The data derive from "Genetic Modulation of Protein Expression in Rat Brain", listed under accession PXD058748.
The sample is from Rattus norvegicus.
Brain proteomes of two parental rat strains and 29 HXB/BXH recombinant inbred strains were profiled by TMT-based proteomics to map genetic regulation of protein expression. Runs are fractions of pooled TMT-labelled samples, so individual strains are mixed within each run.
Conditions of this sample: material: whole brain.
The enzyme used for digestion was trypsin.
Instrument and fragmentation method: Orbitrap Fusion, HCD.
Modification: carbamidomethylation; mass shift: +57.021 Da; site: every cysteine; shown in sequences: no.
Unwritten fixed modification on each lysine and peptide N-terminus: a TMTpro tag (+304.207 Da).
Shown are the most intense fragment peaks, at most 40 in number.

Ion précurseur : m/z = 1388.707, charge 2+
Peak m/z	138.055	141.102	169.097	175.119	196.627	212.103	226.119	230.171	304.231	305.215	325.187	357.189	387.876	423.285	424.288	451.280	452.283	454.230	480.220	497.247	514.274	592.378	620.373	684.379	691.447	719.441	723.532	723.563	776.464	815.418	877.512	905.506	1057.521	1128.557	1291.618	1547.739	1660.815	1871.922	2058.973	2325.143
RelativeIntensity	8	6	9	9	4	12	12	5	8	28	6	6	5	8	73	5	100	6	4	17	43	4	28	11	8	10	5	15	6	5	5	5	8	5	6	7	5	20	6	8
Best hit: FPAVGEPNIQQYAQNMGLPQNR (firm, 99%)
Mods: only the fixed ones
Theoretical neutral mass: 2775.4087 Da
Bonds covered: 14 of 21
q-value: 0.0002
Source protein: UDP-N-acetylglucosamine--peptide N-acetylglucosaminyltransferase 110 kDa subunit (Ogt, P56558)
Taxon: Rattus norvegicus
Neutral mass: 2775.399 Da
Assigned peaks:
452.28  b1
424.29  a1
514.27  y4
305.22  intact tag
620.37  b3
1871.92  y16
497.25  y4-NH3
226.12  int PQ
212.10  int PN
684.38  y6
719.44  b4
169.10  int PA
175.12  y1
1057.52  y9
691.45  a4
2325.14  y21
1547.74  y13
1291.62  y11
454.23  int EPNI
141.10  int PA-CO
776.46  b5
325.19  int PNI
905.51  b6
1660.82  y14
1128.56  y10
877.51  a6
815.42  y7
592.38  a3